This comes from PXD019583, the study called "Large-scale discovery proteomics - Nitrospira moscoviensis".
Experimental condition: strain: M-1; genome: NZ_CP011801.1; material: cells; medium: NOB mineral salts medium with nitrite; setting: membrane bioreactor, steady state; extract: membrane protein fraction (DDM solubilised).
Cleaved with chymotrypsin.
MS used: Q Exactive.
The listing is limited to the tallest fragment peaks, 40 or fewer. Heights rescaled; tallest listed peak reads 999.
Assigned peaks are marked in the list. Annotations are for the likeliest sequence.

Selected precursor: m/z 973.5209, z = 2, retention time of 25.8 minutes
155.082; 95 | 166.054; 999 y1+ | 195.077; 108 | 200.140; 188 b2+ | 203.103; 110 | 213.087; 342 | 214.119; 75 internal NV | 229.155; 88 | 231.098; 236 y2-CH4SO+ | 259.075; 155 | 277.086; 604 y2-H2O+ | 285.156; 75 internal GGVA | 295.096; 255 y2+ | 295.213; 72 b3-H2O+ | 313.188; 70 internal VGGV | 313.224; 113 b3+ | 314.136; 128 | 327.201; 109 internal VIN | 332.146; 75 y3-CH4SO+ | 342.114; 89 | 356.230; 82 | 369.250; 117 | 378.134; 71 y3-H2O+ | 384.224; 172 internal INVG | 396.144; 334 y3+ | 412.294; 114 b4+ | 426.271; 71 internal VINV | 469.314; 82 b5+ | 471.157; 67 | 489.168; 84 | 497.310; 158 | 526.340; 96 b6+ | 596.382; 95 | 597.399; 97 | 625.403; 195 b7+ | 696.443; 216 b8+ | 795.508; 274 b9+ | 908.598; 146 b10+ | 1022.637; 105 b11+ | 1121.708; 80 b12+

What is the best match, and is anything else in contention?
AKIVGGVAVINVGAATETEM[Oxidation] 0.99

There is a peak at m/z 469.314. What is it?
The m/z 469.314 peak is b5+, meaning the first 5 residues (AKIVG), charge 1+.

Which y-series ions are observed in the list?
y1, y2 and y3.

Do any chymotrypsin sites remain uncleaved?
No, none.